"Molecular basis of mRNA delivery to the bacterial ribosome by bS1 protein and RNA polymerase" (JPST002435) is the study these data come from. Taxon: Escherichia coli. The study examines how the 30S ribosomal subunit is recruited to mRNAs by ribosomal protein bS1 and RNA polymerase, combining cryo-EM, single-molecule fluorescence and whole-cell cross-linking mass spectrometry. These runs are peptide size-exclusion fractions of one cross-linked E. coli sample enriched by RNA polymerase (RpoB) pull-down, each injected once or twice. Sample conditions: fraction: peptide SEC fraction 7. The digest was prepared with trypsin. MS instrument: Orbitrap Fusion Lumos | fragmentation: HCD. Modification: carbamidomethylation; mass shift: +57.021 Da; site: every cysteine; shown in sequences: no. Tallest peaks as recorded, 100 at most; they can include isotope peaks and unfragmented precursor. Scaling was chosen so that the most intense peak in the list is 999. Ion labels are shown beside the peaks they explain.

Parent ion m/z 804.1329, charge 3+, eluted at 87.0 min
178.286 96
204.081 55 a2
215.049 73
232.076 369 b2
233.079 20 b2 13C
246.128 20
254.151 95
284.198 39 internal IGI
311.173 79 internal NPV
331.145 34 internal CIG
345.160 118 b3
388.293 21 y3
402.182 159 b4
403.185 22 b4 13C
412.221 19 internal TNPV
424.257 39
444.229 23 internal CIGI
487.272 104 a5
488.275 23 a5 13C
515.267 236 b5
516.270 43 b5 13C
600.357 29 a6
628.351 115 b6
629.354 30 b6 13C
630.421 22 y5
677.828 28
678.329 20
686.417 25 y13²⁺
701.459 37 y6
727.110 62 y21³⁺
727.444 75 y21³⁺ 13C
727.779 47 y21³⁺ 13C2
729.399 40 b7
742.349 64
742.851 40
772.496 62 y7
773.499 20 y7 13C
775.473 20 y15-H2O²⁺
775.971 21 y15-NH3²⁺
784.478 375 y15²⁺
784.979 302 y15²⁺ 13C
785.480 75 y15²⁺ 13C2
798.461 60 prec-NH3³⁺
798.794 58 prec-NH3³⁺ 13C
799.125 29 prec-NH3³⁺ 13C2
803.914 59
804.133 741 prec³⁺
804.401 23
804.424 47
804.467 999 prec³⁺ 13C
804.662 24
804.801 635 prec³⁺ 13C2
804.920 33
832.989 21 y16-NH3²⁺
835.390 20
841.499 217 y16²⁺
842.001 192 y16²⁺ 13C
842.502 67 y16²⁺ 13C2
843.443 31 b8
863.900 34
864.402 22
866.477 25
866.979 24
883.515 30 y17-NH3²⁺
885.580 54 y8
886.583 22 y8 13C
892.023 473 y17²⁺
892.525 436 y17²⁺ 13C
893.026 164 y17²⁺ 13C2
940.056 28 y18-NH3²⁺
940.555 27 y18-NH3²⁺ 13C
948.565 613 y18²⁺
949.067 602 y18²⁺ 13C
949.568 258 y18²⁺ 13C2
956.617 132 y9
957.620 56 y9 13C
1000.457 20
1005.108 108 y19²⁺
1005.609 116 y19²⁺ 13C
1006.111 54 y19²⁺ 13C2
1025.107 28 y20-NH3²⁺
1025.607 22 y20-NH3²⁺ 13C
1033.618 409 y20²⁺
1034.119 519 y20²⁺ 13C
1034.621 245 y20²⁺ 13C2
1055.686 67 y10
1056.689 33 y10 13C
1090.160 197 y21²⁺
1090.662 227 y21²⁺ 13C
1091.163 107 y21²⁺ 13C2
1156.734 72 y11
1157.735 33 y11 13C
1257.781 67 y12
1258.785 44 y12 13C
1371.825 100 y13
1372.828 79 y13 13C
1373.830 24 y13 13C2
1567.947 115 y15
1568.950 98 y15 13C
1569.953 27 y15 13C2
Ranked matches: {"ACIGIITNPVNTTVAIAAE(me)VLKK": "90%"}
Modifications: methylation on E19; Molecular formula: C107H188N28O32S; Calculated mass: 2409.3665 Da; Precursor mass error: +4.3 ppm; Source protein: Malate dehydrogenase (mdh, P61891)